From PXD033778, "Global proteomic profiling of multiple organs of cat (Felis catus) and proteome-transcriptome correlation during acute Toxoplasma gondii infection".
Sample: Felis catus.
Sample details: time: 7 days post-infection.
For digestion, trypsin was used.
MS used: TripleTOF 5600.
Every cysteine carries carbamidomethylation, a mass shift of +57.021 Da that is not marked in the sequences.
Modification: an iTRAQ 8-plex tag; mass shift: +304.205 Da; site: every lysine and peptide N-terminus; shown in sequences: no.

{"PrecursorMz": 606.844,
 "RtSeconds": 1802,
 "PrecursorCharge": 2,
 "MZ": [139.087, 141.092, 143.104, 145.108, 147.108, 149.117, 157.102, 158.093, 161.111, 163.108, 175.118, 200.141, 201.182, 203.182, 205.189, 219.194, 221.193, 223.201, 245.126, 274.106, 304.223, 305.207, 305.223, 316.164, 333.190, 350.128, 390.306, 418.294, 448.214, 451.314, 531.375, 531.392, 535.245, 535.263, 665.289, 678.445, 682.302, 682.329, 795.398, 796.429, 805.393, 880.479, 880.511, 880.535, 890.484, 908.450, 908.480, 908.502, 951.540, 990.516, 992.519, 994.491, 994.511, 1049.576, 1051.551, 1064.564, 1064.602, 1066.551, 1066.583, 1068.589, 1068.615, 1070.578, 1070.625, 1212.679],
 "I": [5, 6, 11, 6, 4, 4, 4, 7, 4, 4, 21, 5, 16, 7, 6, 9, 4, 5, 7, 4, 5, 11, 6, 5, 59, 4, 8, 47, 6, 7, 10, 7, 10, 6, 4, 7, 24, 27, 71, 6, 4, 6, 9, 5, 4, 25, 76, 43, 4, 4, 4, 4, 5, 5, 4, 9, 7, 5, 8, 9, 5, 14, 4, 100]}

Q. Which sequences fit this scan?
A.
* IIFSDASR - 0.99

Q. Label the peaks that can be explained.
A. 1212.679 -> p, 795.398 -> y7, 333.190 -> y3, 418.294 -> b1, 175.118 -> y1, 531.375 -> b2, 535.245 -> y5, 880.511 -> b5, 390.306 -> a1, 245.126 -> y2-NH3, 678.445 -> b3, 158.093 -> y1-NH3, 448.214 -> y4, 316.164 -> y3-NH3, 665.289 -> y6-NH3, 951.540 -> b6